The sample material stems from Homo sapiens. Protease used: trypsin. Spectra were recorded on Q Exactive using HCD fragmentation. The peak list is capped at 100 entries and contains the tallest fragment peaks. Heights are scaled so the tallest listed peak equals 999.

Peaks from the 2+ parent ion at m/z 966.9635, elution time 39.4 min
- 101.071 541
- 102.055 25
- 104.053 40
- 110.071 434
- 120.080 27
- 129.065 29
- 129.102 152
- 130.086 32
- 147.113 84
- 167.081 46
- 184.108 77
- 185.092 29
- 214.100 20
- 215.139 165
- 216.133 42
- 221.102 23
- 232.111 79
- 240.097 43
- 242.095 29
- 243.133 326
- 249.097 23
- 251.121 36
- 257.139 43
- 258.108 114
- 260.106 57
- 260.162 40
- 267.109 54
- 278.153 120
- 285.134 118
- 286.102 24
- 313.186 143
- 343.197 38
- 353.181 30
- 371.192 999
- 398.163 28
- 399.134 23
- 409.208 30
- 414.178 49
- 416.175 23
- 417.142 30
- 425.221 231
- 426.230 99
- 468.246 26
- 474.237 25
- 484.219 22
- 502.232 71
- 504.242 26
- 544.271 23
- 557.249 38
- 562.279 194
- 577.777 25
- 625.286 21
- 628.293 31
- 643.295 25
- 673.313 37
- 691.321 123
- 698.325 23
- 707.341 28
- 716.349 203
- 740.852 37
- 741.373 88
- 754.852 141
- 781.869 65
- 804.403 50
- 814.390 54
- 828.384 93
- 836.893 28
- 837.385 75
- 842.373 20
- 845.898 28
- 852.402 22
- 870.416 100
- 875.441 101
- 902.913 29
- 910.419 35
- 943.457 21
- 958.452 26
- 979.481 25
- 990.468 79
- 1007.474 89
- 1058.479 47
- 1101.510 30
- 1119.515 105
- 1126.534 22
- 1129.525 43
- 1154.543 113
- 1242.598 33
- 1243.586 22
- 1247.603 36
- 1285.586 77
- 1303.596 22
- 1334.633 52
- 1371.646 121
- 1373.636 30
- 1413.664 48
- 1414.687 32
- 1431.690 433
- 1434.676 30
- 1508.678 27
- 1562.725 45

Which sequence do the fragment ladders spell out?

Charge 2+ and m/z 966.9635 put the neutral mass of the precursor at 1931.912 Da.

Stepping through the y ions from the C-terminus, beginning from water plus a proton (19.018):
y1 147.113: +128.095 = K
y2 278.153: +131.040 = M
y3 425.221: +147.068 = F
y4 562.279: +137.058 = H
y5 691.321: +129.042 = E
y6 804.403: +113.082 = L/I
y7 875.441: +71.038 = A
y8 990.468: +115.027 = D
y9 1119.515: +129.047 = E
y10 1247.603: +128.088 = K
y11 1334.633: +87.030 = S
y12 1431.690: +97.057 = P
y13 1562.725: +131.035 = M
From the last y ion to the intact peptide (MH+): 370.19 = an open gap

b ions read from the N-terminal end; the starting point is a proton (1.007):
b2 243.133: +242.126 = a gap consistent with E + L/I, or K + N
b3 371.192: +128.059 = Q
b4 502.232: +131.040 = M
b? 943.457: +441.225 = an open gap
b? 1058.479: +115.022 = D
b? 1129.525: +71.046 = A
b? 1242.598: +113.073 = L/I
b? 1371.646: +129.048 = E

These singly charged ions give only part of the sequence: [242.126 Da]QMPSKEDALEHFMK. Mass does not tell L from I, so L stands for either.

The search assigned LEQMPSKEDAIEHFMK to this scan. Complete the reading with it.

The gap of 242.126 is LE, calculated 242.127.
Calculated mass 1931.912 Da; observed 1931.912 Da.

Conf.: firm, 99%
Ion assignments: 101.071 = Q immonium | 102.055 = E immonium | 104.053 = M immonium | 110.071 = H immonium | 120.080 = F immonium | 129.102 = y1-18 | 130.086 = y1-17 | 147.113 = y1 | 167.081 = int. PS-18 | 185.092 = int. PS | 215.139 = a2 | 216.133 = int. SK | 232.111 = int. QM-28 | 240.097 = int. EQ-18 | 243.133 = b2 | 249.097 = int. EH-18 | 257.139 = int. HF-28 | 258.108 = int. EQ | 260.106 = int. QM | 267.109 = int. EH | 278.153 = y2 | 285.134 = int. HF | 313.186 = int. PSK | 343.197 = a3 | 353.181 = b3-18 | 371.192 = b3 | 414.178 = int. EHF | 416.175 = int. HFM | 425.221 = y3 | 474.237 = a4 | 484.219 = b4-18 | 502.232 = b4 | 544.271 = y4-18 | 562.279 = y4 | 628.293 = int. PSKEDA | 673.313 = y5-18 | 691.321 = y5 | 707.341 = y12-18^2 | 716.349 = y12^2 | 754.852 = b13^2 | 781.869 = y13^2 | 804.403 = y6 | 828.384 = b14^2 | 836.893 = y14-18^2 | 837.385 = y14-17^2 | 845.898 = y14^2 | 875.441 = y7 | 910.419 = y15^2 | 943.457 = b8 | 958.452 = parent-17^2 | 990.468 = y8 | 1058.479 = b9 | 1101.510 = y9-18 | 1119.515 = y9 | 1129.525 = b10 | 1242.598 = b11 | 1247.603 = y10 | 1334.633 = y11 | 1371.646 = b12 | 1431.690 = y12 | 1562.725 = y13